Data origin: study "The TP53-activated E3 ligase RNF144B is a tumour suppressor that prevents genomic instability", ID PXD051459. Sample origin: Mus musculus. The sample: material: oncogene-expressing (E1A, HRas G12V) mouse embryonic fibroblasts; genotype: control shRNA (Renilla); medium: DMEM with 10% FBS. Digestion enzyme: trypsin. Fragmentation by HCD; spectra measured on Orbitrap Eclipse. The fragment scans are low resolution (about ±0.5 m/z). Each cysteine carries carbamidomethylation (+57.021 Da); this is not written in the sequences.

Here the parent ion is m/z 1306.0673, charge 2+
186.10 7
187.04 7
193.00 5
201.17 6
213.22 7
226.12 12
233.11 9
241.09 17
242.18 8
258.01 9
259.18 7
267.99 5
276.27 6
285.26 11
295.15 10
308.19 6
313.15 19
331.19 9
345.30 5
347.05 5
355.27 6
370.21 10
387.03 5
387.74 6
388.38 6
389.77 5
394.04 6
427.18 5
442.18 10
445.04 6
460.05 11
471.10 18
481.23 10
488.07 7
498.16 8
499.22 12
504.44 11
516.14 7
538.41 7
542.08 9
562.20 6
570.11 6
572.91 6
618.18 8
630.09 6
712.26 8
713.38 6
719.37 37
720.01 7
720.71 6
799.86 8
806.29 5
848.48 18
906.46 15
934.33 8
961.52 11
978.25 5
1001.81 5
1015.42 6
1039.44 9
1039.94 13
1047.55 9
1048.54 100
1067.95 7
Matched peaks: y2 276.27, y4 504.44, y6 719.37, y7 848.48, y8 961.52, y19++ 1048.54, b4 445.04, b5 516.14, b2-H2O 241.09, b3-H2O 370.21, b4-H2O 427.18, b5-H2O 498.16
Top candidate: EEEGAPGASWACGFSNLESQDLEK
Estimated probability: 90%
Could also be: none close
Mass error: +0.8 ppm
Matched intensity: 36%
Protein's organism: Mus musculus
Measured neutral mass: 2610.120 Da
Residues the ladder does not order: E1-G4, P6-N16, S19-Q20, D21-L22, E23-K24